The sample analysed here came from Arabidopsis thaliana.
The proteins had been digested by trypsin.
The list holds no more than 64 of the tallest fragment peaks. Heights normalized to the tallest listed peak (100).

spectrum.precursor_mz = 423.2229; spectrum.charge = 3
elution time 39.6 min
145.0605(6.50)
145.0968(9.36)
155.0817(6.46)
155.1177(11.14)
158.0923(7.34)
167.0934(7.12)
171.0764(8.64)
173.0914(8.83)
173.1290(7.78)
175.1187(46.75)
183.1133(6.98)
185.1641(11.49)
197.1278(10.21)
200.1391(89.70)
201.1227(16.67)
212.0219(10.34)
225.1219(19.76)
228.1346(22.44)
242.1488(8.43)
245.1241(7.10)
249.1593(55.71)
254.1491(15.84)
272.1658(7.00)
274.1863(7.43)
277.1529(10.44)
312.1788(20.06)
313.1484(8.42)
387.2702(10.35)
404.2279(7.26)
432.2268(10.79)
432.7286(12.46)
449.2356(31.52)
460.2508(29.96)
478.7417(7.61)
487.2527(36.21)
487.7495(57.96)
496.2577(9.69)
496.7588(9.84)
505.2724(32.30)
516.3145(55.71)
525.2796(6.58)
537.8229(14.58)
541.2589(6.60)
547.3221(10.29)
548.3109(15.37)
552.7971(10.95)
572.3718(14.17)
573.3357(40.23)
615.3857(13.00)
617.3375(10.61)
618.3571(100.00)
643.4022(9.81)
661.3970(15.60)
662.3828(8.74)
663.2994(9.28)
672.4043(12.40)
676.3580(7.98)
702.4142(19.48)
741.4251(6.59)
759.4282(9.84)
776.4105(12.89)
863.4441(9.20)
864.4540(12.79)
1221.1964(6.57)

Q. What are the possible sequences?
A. YLQSDLVHHR
Chance of being right: 99%

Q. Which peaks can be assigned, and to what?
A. {"175.12": "y1", "312.18": "y2", "449.24": "y3", "225.12": "y3^2", "548.31": "y4", "661.40": "y5", "776.41": "y6", "863.44": "y7", "432.23": "y7^2", "496.26": "y8^2", "552.80": "y9^2", "277.15": "b2", "478.74": "b8^2", "158.09": "y1-17", "487.25": "y8-18^2", "487.75": "y8-17^2", "249.16": "a2", "496.76": "y8^2 13C"}

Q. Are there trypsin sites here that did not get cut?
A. None.

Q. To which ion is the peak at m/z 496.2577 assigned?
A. For m/z 496.2577, the assignment is y8^2: the last 8 residues (QSDLVHHR), charge 2+.

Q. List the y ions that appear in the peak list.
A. y1, y2, y3, y4, y5, y6, y7, y8 and y9.

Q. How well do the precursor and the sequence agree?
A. The m/z calculates to 423.2229, so the error is 0.0 ppm.